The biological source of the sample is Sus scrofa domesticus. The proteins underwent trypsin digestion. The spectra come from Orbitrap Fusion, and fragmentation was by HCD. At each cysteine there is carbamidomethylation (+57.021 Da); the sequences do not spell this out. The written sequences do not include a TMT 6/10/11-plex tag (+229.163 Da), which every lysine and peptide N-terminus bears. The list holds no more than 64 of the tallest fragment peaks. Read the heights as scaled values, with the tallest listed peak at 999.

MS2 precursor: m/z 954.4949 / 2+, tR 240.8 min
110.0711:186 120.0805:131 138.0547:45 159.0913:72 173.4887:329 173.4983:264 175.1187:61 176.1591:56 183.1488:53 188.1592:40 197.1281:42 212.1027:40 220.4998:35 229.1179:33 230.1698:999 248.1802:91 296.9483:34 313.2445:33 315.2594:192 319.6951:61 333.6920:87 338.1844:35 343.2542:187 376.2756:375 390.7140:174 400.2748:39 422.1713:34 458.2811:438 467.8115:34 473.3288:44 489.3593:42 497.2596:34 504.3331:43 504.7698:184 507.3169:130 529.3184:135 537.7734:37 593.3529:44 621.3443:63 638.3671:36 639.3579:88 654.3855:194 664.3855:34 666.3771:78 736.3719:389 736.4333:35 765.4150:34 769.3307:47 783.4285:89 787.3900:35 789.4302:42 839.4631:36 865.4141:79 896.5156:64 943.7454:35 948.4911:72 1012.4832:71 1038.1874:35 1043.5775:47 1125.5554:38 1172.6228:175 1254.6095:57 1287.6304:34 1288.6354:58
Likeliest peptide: IDYDEFLEFMK, firm, 99%
PTMs: only the fixed ones
Chemical formula: C84[13C]8H136N14[15N]2O25S
Bonds covered: 10 of 10
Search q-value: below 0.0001
Protein: Troponin C, slow skeletal and cardiac muscles (TNNC1, P63317)
Precursor neutral mass: 1906.975 Da
Residues the ladder does not order: none
Assigned peaks: {"immonium F": 120.0805, "whole tag": 230.1698, "a1": 315.2594, "b1": 343.2542, "y1": 376.2756, "b2": 458.2811, "y2": 507.3169, "a3": 593.3529, "b3": 621.3443, "y3": 654.3855, "b4": 736.3719, "y4-H2O": 765.4150, "y4": 783.4285, "b5": 865.4141, "y5": 896.5156, "b6": 1012.4832, "y6": 1043.5775, "y7": 1172.6228, "b8": 1254.6095}